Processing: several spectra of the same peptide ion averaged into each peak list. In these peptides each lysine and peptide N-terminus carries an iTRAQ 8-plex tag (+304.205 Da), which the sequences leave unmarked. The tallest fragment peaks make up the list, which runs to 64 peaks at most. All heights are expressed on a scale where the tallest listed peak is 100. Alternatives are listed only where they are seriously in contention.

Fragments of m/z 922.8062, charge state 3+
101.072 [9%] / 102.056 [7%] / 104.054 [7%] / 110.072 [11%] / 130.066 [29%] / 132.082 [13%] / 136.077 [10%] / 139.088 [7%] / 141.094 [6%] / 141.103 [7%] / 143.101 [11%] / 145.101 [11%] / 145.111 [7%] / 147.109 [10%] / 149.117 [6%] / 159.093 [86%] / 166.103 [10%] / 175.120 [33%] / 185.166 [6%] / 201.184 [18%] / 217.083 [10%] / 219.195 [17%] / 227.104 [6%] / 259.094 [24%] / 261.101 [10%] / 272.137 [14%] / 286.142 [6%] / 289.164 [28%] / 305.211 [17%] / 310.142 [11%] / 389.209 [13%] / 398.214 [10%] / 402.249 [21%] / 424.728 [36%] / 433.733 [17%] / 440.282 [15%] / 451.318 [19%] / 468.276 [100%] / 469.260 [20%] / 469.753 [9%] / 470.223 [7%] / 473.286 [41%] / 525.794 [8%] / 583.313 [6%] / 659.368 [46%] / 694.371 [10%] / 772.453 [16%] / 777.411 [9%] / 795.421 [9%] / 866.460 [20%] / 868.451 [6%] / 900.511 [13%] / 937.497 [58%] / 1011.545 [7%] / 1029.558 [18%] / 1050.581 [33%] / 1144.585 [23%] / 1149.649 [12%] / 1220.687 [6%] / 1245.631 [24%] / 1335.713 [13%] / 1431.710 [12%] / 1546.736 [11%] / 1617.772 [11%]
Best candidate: YPETAALVADWTDEQIWALNR [secure, 99%]
Chemical formula: C119[13C]7H188N31[15N]O38; Monoisotopic mass: 2765.3967 Da; Cleavages seen: 19 of 20
Peak labels:
101.072 [9%] (imm. Q) / 102.056 [7%] (imm. E) / 104.054 [7%] (unknown) / 110.072 [11%] (unknown) / 130.066 [29%] (unknown) / 132.082 [13%] (unknown) / 136.077 [10%] (imm. Y) / 139.088 [7%] (unknown) / 141.094 [6%] (unknown) / 141.103 [7%] (unknown) / 143.101 [11%] (unknown) / 145.101 [11%] (unknown) / 145.111 [7%] (unknown) / 147.109 [10%] (unknown) / 149.117 [6%] (unknown) / 159.093 [86%] (imm. W) / 166.103 [10%] (unknown) / 175.120 [33%] (y1) / 185.166 [6%] (unknown) / 201.184 [18%] (unknown) / 217.083 [10%] (int. TD) / 219.195 [17%] (unknown) / 227.104 [6%] (int. PE) / 259.094 [24%] (unknown) / 261.101 [10%] (unknown) / 272.137 [14%] (y2-NH3) / 286.142 [6%] (int. VAD) / 289.164 [28%] (y2) / 305.211 [17%] (cleaved tag) / 310.142 [11%] (unknown) / 389.209 [13%] (unknown) / 398.214 [10%] (unknown) / 402.249 [21%] (y3) / 424.728 [36%] (unknown) / 433.733 [17%] (unknown) / 440.282 [15%] (a1) / 451.318 [19%] (unknown) / 468.276 [100%] (b1) / 469.260 [20%] (unknown) / 469.753 [9%] (unknown) / 470.223 [7%] (int. PETAA) / 473.286 [41%] (y4) / 525.794 [8%] (unknown) / 583.313 [6%] (int. PETAAL) / 659.368 [46%] (y5) / 694.371 [10%] (b3) / 772.453 [16%] (y6) / 777.411 [9%] (b4-H2O) / 795.421 [9%] (b4) / 866.460 [20%] (b5) / 868.451 [6%] (unknown) / 900.511 [13%] (y7) / 937.497 [58%] (b6) / 1011.545 [7%] (y8-H2O) / 1029.558 [18%] (y8) / 1050.581 [33%] (b7) / 1144.585 [23%] (y9) / 1149.649 [12%] (b8) / 1220.687 [6%] (b9) / 1245.631 [24%] (y10) / 1335.713 [13%] (b10) / 1431.710 [12%] (y11) / 1546.736 [11%] (y12) / 1617.772 [11%] (y13)

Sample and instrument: The sample analysed here came from Escherichia coli. Fragmentation used: HCD.